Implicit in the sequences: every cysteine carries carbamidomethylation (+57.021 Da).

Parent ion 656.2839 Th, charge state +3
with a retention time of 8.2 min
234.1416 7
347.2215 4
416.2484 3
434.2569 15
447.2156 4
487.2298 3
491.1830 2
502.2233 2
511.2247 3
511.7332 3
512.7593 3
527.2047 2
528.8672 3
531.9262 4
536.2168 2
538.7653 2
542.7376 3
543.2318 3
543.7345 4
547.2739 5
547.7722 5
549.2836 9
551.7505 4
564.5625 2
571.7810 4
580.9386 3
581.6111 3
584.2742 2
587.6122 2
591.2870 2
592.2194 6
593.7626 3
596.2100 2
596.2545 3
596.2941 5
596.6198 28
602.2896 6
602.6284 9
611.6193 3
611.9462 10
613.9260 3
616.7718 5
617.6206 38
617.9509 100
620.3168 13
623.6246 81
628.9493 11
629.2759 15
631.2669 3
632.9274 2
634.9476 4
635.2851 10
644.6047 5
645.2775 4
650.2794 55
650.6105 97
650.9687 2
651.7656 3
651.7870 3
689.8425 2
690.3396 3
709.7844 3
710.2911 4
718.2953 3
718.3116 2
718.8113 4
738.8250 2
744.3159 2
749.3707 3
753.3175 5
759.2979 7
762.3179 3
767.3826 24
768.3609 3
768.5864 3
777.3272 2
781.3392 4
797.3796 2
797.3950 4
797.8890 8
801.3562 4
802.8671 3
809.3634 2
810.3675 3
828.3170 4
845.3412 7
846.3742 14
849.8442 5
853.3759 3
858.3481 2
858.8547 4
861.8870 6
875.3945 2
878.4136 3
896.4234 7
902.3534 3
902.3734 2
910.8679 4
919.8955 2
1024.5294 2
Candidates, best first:
  QM(+15.99)SQRES(+79.97)KEFADSISK [0.99]
Modified residues: oxidation on M2 and phosphorylation on S7; Formula: C77H128N23O33PS; Share of listed intensity explained: 56%; Backbone bonds with an ion: 14 of 15; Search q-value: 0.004; Precursor neutral mass: 1965.830 Da; Order not shown by the fragments: R5-E6
Peak labels:
mz,ion
234.1416,y2
347.2215,y3
416.2484,y4-H2O
434.2569,y4
487.2298,b8-H3PO4²⁺
491.1830,b4
512.7593,y9²⁺
527.2047,b8-H2O²⁺
536.2168,b8²⁺
547.2739,y10-H3PO4²⁺
547.7722,y10-H3PO4²⁺ 13C
549.2836,y5
551.7505,b9-H3PO4²⁺
592.2194,b9-NH3²⁺
596.2545,y10²⁺
620.3168,y6
623.6246,precursor-H3PO4³⁺
629.2759,b5-H2O
634.9476,precursor-CH4SO³⁺
650.2794,precursor-H2O³⁺
650.6105,precursor-NH3³⁺
651.7870,y11-H2O²⁺
689.8425,y12-H3PO4²⁺
690.3396,y12-H3PO4²⁺ 13C
709.7844,b11²⁺
710.2911,b11²⁺ 13C
718.3116,b12-H3PO4²⁺
718.8113,b12-H3PO4²⁺ 13C
738.8250,y12²⁺
749.3707,y7-H2O
759.2979,b6-NH3
767.3826,y7
797.3950,y14-H3PO4²⁺
802.8671,y13²⁺
845.3412,b7-H3PO4
846.3742,y14²⁺
858.3481,b14-H2O²⁺
858.8547,b14-NH3²⁺
861.8870,b15-H3PO4²⁺
878.4136,y8-H2O
896.4234,y8
902.3734,b15-NH3²⁺
910.8679,b15²⁺
919.8955,y15²⁺
1024.5294,y9

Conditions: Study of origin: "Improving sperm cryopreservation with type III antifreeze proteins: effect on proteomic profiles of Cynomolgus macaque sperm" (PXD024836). Experimental condition: organism: Macaca fascicularis; material: sperm. Proteins were subjected to digestion with trypsin. Measurements were performed with timsTOF Pro as the instrument.